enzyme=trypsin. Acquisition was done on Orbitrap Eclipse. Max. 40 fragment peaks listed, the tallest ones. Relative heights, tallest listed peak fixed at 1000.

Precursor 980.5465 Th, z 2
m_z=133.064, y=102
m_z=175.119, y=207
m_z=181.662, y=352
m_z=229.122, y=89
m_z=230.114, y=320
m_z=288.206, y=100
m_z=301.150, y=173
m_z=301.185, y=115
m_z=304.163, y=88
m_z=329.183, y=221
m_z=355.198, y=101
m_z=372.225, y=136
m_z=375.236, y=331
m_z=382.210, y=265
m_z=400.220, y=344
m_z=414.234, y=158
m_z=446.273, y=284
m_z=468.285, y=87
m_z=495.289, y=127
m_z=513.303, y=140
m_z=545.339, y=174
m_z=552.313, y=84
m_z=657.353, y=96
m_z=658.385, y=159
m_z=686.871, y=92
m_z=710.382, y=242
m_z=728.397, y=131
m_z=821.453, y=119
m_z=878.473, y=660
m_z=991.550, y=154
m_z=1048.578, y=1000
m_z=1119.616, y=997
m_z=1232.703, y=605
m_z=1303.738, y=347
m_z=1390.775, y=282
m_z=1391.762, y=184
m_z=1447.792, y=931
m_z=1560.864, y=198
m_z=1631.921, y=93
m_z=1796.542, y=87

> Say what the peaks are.
175.119 = y1, 304.163 = y2, 658.385 = y6, 821.453 = y7, 878.473 = y8, 991.550 = y9, 1048.578 = y10, 1119.616 = y11, 1232.703 = y12, 1303.738 = y13, 1390.775 = y14, 1447.792 = y15, 1560.864 = y16, 1631.921 = y17, 230.114 = b3, 329.183 = b4, 400.220 = b5, 513.303 = b6, 657.353 = b8, 728.397 = b9, 382.210 = b5-18, 495.289 = b6-18, 552.313 = b7-18, 710.382 = b9-18, 301.185 = a4, 372.225 = a5

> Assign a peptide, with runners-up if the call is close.
TGAVALGSAIAGIGYAALVER [99%]

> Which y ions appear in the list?
y1, y2, y6, y7, y8, y9, y10, y11, y12, y13, y14, y15, y16 and y17.